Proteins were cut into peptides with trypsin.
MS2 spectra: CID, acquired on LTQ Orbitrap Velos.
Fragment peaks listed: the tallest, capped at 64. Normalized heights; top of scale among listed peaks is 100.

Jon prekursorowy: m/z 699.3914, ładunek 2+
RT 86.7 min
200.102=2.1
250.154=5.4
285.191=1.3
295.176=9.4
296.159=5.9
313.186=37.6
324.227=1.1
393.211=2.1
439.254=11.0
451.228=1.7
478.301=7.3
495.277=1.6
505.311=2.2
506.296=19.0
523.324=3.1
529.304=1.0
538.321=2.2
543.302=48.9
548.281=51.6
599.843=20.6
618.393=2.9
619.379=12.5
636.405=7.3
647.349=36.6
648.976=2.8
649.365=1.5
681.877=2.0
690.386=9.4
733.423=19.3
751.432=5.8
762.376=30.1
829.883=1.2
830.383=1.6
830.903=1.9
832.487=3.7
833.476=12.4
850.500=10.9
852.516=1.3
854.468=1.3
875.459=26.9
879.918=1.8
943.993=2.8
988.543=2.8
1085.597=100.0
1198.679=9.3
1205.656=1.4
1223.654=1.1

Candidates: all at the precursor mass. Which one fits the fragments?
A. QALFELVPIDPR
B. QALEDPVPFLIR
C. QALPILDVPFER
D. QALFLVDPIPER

Answer: C
The counts of b and y ions that match are 7 for A, 7 for B, 17 for C and 7 for D.

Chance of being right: 0.99
Labelled peaks: y9 at 1085.597, y4 at 548.281, y9(2+) at 543.302, b3 at 313.186, y5 at 647.349, y6 at 762.376, y7 at 875.459, y10(2+) at 599.843, b7-H2O at 733.423, b5-NH3 at 506.296, b6-NH3 at 619.379, b8-NH3 at 833.476, internal-PILD at 439.254, b8 at 850.500, b3-H2O at 295.176, p-H2O(2+) at 690.386, y10 at 1198.679, b6 at 636.405, b3-NH3 at 296.159, b7 at 751.432, b8-H2O at 832.487, b5 at 523.324, b6-H2O at 618.393, y8 at 988.543, internal-PILDV at 538.321, b5-H2O at 505.311, b4-NH3 at 393.211, b2 at 200.102, y3 at 451.228, b11-H2O at 1205.656, a3 at 285.191, b11 at 1223.654, internal-LPI at 324.227